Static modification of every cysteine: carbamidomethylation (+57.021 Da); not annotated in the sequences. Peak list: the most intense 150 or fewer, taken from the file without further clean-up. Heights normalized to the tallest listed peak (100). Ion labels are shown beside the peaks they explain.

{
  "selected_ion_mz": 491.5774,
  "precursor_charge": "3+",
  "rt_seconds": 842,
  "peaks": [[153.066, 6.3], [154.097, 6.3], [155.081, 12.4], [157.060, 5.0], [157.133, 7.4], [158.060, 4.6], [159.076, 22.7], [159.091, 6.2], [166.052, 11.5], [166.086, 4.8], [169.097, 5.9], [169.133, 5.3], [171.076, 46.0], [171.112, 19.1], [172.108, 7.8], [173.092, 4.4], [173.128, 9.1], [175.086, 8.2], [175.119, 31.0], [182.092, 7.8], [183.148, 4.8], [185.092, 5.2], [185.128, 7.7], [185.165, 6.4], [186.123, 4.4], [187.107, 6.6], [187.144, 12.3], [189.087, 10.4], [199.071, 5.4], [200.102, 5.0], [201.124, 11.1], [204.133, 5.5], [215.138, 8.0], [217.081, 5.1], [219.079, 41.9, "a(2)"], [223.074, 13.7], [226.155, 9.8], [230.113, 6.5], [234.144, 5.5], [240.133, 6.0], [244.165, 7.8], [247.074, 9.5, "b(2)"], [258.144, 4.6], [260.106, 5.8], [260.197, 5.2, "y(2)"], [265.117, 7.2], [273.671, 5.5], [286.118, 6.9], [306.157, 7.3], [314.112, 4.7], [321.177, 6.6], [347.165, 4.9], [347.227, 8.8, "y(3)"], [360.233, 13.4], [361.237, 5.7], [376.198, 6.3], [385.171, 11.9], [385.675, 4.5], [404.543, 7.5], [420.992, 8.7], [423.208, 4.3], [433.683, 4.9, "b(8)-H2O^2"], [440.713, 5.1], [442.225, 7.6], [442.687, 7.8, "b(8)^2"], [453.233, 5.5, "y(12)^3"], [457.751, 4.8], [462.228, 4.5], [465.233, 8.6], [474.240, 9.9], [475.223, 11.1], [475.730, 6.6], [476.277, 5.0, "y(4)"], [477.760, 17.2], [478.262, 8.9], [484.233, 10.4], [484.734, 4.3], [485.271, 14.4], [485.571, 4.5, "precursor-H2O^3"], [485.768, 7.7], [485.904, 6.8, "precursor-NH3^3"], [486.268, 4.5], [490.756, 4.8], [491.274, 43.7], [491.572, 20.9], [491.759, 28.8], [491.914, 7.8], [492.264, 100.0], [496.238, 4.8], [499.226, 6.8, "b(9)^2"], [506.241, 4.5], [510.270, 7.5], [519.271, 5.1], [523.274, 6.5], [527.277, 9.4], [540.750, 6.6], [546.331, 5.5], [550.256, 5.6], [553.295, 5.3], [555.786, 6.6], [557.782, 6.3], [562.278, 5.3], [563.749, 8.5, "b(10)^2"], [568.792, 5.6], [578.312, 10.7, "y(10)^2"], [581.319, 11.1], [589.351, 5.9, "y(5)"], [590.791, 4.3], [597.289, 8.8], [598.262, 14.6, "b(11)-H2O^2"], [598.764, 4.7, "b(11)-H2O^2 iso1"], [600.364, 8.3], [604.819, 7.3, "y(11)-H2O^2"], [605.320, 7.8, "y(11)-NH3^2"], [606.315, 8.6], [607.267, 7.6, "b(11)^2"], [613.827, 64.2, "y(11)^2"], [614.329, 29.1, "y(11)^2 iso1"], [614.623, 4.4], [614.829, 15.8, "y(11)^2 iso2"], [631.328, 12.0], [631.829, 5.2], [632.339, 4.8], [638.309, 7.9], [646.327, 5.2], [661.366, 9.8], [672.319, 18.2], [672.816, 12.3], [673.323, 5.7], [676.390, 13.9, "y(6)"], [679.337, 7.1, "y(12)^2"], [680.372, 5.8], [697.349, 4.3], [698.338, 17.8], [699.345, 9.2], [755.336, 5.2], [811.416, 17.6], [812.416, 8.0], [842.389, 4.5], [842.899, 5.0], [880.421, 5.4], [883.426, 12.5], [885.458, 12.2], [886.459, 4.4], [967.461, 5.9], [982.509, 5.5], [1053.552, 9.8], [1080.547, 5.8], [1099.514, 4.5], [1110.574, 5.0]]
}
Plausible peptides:
#1 DMAERGHSLESIK (confidence 99%)
Molecular formula: C60H101N19O22S
Calculated mass: 1471.7089 Da
Explained intensity: 20%
Cleavages seen: 8 of 12
Observed mass: 1471.710 Da

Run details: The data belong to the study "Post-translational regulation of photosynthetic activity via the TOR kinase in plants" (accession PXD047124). Species sampled: Nicotiana benthamiana. Sample conditions: material: leaf; treatment: vehicle (DMSO). The digest was prepared with trypsin. Fragmentation: HCD; instrument: Q Exactive.